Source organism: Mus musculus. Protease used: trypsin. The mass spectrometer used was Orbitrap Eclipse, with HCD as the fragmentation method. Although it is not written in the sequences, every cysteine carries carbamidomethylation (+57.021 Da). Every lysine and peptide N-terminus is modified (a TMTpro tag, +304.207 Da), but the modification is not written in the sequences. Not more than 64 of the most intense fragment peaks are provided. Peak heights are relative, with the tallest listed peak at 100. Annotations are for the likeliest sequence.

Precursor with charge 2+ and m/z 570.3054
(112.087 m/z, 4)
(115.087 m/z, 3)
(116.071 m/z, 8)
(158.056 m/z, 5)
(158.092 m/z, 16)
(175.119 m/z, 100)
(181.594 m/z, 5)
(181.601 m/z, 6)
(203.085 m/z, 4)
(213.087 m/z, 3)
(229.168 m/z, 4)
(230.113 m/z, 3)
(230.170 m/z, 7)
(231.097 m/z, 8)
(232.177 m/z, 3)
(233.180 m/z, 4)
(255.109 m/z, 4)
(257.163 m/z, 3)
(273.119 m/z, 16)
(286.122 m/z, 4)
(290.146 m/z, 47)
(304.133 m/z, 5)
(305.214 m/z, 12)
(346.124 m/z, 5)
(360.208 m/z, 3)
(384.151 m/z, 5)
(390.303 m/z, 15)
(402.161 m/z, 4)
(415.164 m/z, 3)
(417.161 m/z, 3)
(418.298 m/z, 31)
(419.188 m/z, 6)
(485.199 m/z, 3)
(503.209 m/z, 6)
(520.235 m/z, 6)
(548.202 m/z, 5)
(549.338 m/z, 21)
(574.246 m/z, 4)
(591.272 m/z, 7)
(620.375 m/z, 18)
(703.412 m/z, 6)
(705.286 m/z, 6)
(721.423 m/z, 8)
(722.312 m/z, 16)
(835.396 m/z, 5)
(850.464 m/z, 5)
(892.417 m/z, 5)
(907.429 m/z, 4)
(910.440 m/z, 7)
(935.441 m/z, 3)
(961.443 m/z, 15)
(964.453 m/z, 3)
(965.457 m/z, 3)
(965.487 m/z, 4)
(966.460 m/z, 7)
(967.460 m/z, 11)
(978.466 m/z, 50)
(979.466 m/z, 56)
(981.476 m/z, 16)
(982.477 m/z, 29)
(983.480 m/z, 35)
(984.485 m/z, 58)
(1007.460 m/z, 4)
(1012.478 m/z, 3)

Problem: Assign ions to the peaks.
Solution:
175.12 y1
290.15 y2
419.19 y3
520.24 y4
591.27 y5
722.31 y6
418.30 b1
549.34 b2
620.38 b3
721.42 b4
850.46 b5
965.49 b6
158.09 y1-NH3
273.12 y2-NH3
402.16 y3-NH3
503.21 y4-NH3
574.25 y5-NH3
705.29 y6-NH3
703.41 b4-H2O
390.30 a1
203.09 int. MA
213.09 int. TE-H2O
231.10 int. TE
286.12 int. MAT-H2O
304.13 int. MAT
346.12 int. TED
417.16 int. ATED
112.09 imm R-NH3
305.21 tag ion

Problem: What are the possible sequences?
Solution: IMATEDR
Estimated confidence: 0.99